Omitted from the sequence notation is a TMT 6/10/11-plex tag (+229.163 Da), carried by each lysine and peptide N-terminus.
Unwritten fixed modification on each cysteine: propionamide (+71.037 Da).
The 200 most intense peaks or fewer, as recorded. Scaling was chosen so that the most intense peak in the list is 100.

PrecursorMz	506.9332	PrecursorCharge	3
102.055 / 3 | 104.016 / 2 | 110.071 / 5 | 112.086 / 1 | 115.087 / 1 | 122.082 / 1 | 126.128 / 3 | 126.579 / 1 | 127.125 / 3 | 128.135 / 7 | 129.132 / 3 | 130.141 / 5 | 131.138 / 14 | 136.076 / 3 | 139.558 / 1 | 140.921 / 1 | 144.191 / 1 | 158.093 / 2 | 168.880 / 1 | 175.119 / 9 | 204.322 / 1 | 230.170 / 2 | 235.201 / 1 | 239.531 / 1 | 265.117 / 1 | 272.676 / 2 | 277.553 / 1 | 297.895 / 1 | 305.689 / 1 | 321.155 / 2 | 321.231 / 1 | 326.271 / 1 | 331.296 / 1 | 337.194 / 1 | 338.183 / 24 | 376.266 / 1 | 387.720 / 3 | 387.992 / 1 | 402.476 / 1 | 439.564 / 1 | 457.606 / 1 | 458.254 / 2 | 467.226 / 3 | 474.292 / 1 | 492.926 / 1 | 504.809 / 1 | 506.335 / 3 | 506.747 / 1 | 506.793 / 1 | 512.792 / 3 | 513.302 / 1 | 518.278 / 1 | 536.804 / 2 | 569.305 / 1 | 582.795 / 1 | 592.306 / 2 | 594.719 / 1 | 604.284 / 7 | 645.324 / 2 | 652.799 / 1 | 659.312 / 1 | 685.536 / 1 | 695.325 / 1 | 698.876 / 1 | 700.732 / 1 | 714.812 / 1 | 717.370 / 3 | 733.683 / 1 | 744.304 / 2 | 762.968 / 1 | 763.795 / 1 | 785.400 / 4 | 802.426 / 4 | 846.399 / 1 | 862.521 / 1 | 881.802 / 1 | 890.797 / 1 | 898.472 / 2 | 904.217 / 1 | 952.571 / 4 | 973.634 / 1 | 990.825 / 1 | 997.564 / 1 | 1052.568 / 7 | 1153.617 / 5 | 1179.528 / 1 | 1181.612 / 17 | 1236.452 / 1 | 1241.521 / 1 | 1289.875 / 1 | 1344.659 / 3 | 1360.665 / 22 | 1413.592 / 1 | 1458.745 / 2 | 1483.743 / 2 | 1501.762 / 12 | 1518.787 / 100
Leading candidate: ASREEIHEYR (confidence 0.99)
Modifications: only the fixed ones | Molecular formula: C62[13C]4H104N19[15N]O21 | Calculated mass: 1517.7789 Da | Bonds covered: 7 of 9 | Source protein: Alpha-internexin (Ina, P46660) | Protein positions: 307-316 | Protein's organism: Mus musculus
What each peak is:
mz,ion
1518.787,precursor
338.183,y2
1181.612,b8
131.138,reporter ion
175.119,y1
128.135,reporter ion
1052.568,b7
604.284,y4
110.071,imm. H
130.141,reporter ion
1153.617,a8
802.426,b5
785.400,b5-17
1344.659,b9
126.128,reporter ion
102.055,imm. E
136.076,imm. Y
467.226,y3
129.132,reporter ion
717.370,y5
127.125,reporter ion
272.676,b3^2
321.155,y2-17
230.170,tag ion
458.254,b6^2
158.093,y1-17
898.472,b6-17
337.194,b4^2
582.795,b8-17^2
112.086,imm. R-17
518.278,b7-17^2

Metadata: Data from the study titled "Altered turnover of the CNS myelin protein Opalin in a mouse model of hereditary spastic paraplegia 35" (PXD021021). The analysed material came from Mus musculus. Conditions of this sample: material: brain myelin; mixed conditions: wild type and FA2H knockout at 6, 13 and 17 months. The sample was digested using trypsin. Source instrument: LTQ Orbitrap Velos. Charge deconvolution was applied to those fragments whose charge was readable.